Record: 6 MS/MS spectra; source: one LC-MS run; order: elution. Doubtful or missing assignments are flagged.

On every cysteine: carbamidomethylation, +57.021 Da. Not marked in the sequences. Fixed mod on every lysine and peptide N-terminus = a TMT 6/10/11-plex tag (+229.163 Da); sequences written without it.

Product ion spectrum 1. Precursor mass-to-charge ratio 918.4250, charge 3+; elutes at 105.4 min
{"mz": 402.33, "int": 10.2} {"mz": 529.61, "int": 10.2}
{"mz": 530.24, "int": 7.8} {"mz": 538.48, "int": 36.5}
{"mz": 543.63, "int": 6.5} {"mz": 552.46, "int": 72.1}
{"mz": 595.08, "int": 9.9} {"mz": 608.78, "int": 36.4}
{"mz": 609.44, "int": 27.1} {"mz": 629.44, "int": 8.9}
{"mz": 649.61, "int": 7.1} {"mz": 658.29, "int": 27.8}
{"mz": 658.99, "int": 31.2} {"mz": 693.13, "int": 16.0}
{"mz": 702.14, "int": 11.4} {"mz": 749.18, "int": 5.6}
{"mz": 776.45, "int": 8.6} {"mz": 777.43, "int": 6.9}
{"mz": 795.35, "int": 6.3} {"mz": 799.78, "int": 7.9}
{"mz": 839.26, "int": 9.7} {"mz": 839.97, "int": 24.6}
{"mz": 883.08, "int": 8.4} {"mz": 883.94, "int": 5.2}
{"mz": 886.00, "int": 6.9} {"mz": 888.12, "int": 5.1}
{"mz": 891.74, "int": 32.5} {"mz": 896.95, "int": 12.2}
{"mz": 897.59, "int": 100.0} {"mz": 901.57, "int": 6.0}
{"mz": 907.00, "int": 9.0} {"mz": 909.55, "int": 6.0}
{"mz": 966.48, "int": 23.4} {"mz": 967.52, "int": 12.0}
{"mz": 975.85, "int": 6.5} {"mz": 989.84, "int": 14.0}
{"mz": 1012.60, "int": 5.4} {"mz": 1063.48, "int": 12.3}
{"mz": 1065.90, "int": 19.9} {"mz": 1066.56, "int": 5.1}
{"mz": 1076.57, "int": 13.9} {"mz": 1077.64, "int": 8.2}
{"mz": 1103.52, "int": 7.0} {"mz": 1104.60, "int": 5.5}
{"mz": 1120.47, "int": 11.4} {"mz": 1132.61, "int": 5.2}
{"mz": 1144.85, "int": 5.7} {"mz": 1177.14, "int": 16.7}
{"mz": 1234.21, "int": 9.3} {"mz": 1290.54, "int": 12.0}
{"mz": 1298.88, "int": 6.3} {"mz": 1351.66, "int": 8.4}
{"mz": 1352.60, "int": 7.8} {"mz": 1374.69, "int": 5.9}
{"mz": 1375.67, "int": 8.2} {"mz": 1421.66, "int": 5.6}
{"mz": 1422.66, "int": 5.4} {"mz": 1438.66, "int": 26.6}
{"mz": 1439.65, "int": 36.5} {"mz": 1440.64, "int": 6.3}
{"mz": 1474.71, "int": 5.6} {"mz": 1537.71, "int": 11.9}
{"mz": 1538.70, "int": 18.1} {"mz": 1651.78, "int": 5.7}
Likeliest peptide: NGETYN[+0.9840]GHLVSCDNWM[+15.9949]NINLR, 55%; or N[+0.9840]GETYNGHLVSCDNWM[+15.9949]NINLR, 30%; or another sequence or form, 15%
Identified fragments (best match): 552.46 is b8^2, 608.78 is b9^2, 658.29 is b10^2, 1438.66 is y11, 966.48 is b7, 693.13 is b11-H2O^2, 989.84 is b15^2, 1076.57 is y8, 1290.54 is b20^2, 967.52 is b7 isotope, 1537.71 is y12, 702.14 is b11^2, 1120.47 is b17^2, 402.33 is y3, 839.26 is b13^2, 629.44 is y5, 776.45 is y6, 1351.66 is y10, 1077.64 is y8 isotope, 530.24 is b3, 1352.60 is y10 isotope, 1103.52 is b8, 909.55 is b6, 1421.66 is y11-NH3, 1104.60 is b8 isotope, 1422.66 is y11-NH3 isotope

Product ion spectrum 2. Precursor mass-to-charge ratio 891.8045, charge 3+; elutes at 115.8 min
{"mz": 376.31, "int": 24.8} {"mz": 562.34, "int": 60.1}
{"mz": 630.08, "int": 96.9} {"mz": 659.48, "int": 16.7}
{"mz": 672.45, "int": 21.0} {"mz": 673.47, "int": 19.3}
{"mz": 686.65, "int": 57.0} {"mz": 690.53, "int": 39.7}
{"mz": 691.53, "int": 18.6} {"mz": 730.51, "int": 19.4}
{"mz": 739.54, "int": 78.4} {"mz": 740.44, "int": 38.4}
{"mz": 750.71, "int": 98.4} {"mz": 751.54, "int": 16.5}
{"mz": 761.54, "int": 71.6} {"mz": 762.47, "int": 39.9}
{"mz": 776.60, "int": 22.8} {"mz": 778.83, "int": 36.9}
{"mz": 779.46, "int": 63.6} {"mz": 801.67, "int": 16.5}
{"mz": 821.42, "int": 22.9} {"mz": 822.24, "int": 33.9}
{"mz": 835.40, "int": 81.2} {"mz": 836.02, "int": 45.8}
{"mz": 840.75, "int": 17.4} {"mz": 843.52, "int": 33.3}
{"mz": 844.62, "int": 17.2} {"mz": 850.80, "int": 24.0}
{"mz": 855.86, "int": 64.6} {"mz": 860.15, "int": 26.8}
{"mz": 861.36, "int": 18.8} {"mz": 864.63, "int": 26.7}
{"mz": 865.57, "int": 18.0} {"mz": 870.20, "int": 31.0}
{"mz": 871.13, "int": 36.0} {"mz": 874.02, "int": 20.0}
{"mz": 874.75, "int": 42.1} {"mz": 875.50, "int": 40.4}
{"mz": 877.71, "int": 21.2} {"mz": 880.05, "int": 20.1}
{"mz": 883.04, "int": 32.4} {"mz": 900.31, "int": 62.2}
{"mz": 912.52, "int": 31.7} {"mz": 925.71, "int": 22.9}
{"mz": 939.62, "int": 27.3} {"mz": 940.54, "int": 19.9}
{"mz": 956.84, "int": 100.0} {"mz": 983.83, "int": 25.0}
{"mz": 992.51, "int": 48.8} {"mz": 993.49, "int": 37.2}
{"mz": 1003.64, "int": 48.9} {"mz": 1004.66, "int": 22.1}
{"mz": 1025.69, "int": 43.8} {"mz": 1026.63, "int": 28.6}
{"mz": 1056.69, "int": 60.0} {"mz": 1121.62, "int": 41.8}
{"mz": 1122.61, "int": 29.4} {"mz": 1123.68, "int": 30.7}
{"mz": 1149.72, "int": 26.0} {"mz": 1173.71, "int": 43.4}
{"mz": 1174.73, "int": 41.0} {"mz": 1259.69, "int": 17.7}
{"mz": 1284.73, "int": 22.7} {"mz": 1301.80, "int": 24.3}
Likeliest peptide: TFQEEEQHLQGLEIAQGEK via the M+1 peak, 55%; or TFQEEEQ[+0.9840]HLQGLEIAQGEK, 35%
Identified fragments (best match): 956.84 is b14^2, 750.71 is b10^2, 630.08 is b8^2, 835.40 is b12^2, 761.54 is y5, 900.31 is b13^2, 562.34 is y3, 686.65 is b9^2, 1003.64 is y7, 1173.71 is y9, 874.75 is y6, 1121.62 is b7, 762.47 is y5 isotope, 690.53 is y4, 778.83 is b11^2, 1122.61 is b7 isotope, 864.63 is b5, 376.31 is y1, 1301.80 is y10, 776.60 is y12^2, 1284.73 is y10-NH3, 1004.66 is y7 isotope, 672.45 is y4-H2O, 691.53 is y4 isotope, 865.57 is b5 isotope, 840.75 is y13^2

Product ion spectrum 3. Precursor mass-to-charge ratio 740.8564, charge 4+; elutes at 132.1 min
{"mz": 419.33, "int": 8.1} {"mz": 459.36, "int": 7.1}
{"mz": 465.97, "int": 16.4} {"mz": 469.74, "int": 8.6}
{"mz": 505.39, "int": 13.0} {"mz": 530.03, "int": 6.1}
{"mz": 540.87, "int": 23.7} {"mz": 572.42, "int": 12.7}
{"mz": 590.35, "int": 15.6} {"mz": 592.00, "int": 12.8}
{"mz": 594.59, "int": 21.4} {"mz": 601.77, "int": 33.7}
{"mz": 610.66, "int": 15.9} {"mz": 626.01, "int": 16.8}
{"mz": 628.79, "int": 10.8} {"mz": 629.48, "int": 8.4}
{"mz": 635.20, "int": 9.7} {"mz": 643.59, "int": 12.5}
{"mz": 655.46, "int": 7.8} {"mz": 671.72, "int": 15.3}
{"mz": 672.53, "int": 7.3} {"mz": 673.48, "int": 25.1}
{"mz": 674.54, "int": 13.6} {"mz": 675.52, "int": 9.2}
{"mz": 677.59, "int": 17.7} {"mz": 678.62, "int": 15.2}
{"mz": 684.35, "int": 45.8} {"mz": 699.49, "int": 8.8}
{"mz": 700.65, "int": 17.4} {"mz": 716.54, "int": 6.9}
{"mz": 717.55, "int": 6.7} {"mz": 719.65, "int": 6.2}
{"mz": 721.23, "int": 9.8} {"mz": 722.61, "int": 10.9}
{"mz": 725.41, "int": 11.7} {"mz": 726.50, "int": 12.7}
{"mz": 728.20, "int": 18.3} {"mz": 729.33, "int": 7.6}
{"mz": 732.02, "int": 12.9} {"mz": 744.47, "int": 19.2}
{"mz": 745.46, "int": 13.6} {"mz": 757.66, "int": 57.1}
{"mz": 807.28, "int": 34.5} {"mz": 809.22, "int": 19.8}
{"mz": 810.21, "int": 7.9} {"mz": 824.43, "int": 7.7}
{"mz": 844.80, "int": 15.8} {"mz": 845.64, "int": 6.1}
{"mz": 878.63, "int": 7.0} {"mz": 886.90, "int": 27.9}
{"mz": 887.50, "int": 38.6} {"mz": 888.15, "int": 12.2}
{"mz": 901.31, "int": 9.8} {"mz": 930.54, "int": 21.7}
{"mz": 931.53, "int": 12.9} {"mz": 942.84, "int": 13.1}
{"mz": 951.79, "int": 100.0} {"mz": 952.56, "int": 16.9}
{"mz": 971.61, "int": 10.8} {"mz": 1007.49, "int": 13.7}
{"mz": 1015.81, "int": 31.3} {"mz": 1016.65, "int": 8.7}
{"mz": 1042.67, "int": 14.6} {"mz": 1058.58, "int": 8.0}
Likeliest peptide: NDITAWQECVNNSM[+15.9949]AQLEHQAVR via the M+1 peak, 95%
Calculated monoisotopic mass: 2958.3915 Da; Bond coverage: 11 of 22; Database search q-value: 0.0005; Order not shown by the fragments: N1-D2, S13-R23
Identified fragments: 951.79 is y16^2, 757.66 is y13^2, 807.28 is y14^2, 1015.81 is y17^2, 886.90 is y15^2, 673.48 is b4, 930.54 is b6, 744.47 is b5, 700.65 is y12^2, 674.54 is b4 isotope, 931.53 is b6 isotope, 572.42 is b3, 726.50 is b5-H2O, 643.59 is y11^2, 1058.58 is b7, 655.46 is b4-H2O, 459.36 is b2, 716.54 is a5

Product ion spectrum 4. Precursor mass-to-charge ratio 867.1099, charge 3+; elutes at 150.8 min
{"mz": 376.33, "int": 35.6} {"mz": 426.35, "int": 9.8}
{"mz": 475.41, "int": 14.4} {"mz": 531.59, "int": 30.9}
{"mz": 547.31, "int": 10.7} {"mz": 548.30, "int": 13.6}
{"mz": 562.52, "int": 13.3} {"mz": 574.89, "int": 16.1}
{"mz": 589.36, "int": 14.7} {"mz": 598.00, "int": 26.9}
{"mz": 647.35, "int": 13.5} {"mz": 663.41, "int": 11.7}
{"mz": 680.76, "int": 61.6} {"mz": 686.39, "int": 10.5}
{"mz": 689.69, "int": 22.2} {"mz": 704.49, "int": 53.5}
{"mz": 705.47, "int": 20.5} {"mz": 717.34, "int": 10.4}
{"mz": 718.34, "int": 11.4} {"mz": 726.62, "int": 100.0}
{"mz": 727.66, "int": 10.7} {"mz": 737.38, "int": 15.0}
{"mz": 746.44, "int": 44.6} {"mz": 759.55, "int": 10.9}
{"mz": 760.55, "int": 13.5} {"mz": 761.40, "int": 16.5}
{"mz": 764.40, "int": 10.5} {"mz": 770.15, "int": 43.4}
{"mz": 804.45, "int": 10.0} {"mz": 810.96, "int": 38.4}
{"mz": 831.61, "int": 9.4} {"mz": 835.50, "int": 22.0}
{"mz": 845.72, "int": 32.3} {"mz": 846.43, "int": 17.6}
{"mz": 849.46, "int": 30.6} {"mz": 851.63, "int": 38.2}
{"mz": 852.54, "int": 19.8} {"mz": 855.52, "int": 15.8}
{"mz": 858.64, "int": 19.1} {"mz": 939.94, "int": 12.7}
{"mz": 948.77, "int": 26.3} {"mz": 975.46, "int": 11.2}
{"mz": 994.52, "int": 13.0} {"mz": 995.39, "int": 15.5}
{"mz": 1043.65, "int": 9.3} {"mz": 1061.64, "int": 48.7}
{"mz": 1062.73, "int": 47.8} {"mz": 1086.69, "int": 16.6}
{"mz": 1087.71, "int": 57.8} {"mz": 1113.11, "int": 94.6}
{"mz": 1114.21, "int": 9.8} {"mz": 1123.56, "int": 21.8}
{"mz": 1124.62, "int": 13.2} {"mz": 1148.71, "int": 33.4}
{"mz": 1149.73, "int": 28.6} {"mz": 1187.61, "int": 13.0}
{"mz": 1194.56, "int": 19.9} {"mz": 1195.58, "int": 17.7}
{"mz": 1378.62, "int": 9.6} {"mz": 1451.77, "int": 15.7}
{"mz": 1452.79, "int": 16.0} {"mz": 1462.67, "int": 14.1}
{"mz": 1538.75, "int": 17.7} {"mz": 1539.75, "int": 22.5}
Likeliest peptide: QSSMTVMEAQESPLFN[+0.9840]NVK, 80%; or QSSMTVMEAQESPLFNN[+0.9840]VK, 20%
Identified fragments (best match): 726.62 is b11^2, 704.49 is y4, 1061.64 is y7, 746.44 is b5-H2O, 770.15 is b12^2, 851.63 is y5, 376.33 is y1, 1148.71 is y8, 531.59 is y7^2, 1149.73 is y8 isotope, 598.00 is b9^2, 948.77 is b15^2, 835.50 is a6, 1123.56 is b8, 705.47 is y4 isotope, 1194.56 is b9, 852.54 is y5 isotope, 1195.58 is b9 isotope, 1538.75 is b12, 846.43 is b6-NH3, 574.89 is y8^2, 1452.79 is b11 isotope, 1451.77 is b11, 589.36 is y3, 475.41 is y2, 1124.62 is b8 isotope, 994.52 is b7, 663.41 is b4, 686.39 is y4-H2O, 764.40 is b5, 717.34 is b11-H2O^2, 426.35 is y5^2, 1043.65 is y7-H2O

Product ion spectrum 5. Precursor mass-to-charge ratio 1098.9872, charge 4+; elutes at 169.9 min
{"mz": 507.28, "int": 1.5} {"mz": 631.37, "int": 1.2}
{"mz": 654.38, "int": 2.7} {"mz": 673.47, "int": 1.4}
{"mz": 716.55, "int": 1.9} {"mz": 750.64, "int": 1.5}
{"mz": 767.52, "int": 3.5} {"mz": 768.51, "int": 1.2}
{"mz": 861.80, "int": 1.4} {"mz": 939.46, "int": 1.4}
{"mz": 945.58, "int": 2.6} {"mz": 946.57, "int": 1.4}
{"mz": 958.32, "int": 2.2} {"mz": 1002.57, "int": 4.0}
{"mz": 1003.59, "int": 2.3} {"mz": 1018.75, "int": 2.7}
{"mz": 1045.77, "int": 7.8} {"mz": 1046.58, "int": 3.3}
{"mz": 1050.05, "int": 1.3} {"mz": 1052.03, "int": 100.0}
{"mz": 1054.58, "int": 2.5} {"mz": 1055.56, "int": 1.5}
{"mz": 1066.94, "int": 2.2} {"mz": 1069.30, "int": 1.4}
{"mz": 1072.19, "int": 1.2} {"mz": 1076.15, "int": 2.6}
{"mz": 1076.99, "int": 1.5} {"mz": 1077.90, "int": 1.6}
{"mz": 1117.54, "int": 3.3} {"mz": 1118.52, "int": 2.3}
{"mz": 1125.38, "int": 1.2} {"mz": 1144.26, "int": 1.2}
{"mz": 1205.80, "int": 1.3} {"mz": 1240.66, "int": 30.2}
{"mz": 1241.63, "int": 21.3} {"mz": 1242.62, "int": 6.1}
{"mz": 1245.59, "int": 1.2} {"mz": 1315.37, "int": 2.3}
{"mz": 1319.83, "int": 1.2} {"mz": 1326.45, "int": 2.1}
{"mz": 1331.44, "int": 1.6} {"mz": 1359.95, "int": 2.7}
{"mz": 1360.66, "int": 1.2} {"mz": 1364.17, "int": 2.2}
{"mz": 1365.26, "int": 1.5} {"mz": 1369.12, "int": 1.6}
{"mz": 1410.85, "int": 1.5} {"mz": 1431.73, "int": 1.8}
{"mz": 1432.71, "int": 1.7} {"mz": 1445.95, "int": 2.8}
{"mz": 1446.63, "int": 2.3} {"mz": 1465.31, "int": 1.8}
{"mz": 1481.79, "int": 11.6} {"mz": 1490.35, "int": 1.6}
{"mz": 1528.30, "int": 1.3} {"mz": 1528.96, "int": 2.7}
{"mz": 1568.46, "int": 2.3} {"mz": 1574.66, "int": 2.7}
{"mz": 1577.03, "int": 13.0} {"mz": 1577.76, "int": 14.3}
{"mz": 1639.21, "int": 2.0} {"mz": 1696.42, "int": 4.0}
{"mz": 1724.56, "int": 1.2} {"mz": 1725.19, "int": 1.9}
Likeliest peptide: NYFLGDDGEPPCGLCVEQGHDGATAAWQDGPGCDVLER via the M+1 peak, 80%; or NYFLGDDGEPPCGLCVEQ[+0.9840]GHDGATAAWQDGPGCDVLER, 10%
Identified fragments (best match): 1240.66 is b9, 1241.63 is b9 isotope, 1577.76 is b12-NH3, 1577.03 is y29^2, 1002.57 is y9, 767.52 is b4, 1117.54 is y10, 1445.95 is b25^2, 654.38 is b3, 1359.95 is b23^2, 945.58 is y8, 1054.58 is b7, 1118.52 is y10 isotope, 1003.59 is y9 isotope, 1055.56 is b7 isotope, 946.57 is y8 isotope, 768.51 is b4 isotope

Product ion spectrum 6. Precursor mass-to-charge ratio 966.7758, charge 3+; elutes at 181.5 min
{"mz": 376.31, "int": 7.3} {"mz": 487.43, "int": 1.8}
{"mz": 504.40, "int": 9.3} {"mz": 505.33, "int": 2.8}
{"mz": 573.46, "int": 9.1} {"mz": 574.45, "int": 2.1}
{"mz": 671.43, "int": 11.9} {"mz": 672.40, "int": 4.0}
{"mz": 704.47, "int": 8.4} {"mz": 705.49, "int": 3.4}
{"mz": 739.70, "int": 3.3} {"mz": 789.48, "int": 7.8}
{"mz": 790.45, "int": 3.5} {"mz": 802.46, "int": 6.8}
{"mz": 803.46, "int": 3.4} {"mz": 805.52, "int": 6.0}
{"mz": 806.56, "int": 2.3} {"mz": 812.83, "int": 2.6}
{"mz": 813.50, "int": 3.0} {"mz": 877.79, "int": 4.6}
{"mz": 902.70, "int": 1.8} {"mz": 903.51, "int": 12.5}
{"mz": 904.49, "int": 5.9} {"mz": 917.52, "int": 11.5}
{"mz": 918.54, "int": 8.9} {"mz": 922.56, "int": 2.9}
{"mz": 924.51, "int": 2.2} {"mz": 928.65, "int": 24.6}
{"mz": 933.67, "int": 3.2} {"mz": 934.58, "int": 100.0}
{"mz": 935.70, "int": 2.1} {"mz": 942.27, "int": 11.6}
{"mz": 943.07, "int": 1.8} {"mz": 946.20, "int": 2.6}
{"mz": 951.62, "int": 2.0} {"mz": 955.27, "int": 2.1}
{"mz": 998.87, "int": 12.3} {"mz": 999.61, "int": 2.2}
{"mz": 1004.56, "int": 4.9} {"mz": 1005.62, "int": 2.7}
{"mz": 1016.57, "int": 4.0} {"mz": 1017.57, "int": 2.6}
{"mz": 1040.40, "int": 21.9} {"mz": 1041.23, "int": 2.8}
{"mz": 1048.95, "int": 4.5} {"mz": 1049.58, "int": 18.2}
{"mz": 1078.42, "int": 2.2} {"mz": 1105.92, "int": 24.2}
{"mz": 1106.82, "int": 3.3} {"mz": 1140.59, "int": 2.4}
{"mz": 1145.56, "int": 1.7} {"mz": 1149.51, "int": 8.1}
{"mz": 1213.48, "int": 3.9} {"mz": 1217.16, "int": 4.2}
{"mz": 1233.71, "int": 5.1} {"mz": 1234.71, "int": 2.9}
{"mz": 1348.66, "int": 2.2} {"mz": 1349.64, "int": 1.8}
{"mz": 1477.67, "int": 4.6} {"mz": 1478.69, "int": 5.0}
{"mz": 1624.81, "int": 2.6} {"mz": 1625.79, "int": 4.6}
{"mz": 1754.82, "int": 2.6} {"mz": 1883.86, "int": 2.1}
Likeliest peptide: WCNVQSTQDEFEELTMS[+79.9663]QK, 98%
Calculated monoisotopic mass: 2897.3019 Da; Bond coverage: 14 of 18; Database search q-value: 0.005; Order not shown by the fragments: W1-V4, T7-Q8
Identified fragments: 934.58 is p-H3PO4^3, 1105.92 is b16-H2O^2 or b16-NH3^2, 903.51 is y5, 998.87 is b14^2, 671.43 is y3, 942.27 is b13^2, 917.52 is b5, 504.40 is y2, 573.46 is y3-H3PO4, 704.47 is y4-H3PO4, 789.48 is b4, 376.31 is y1, 802.46 is y4, 805.52 is y5-H3PO4, 904.49 is y5 isotope, 1233.71 is b8, 1478.69 is b10 isotope, 1004.56 is b6, 1477.67 is b10, 1016.57 is y6, 790.45 is b4 isotope, 803.46 is y4 isotope, 705.49 is y4-H3PO4 isotope, 1234.71 is b8 isotope, 505.33 is y2 isotope, 1005.62 is b6 isotope, 1017.57 is y6 isotope, 1624.81 is b11, 806.56 is y5-H3PO4 isotope, 999.61 is y6-NH3, 1348.66 is b9, 574.45 is y3-H3PO4 isotope, 1349.64 is b9 isotope, 1145.56 is y7

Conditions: The sample was taken from Homo sapiens. Sample details: run type: fraction series; strain: Jurkat; material: cells; health: T-cell acute lymphoblastic leukemia cell line; time: 4 hours; tmt channels: vehicle (DMSO) x3, ALV1 1 µM, ALV2 1 µM; fraction: 24. Peptides were generated by digestion with trypsin. Instrument used: Orbitrap Fusion Lumos. Fragmentation used: CID. Low-resolution MS/MS; allow 0.5 m/z on fragment masses.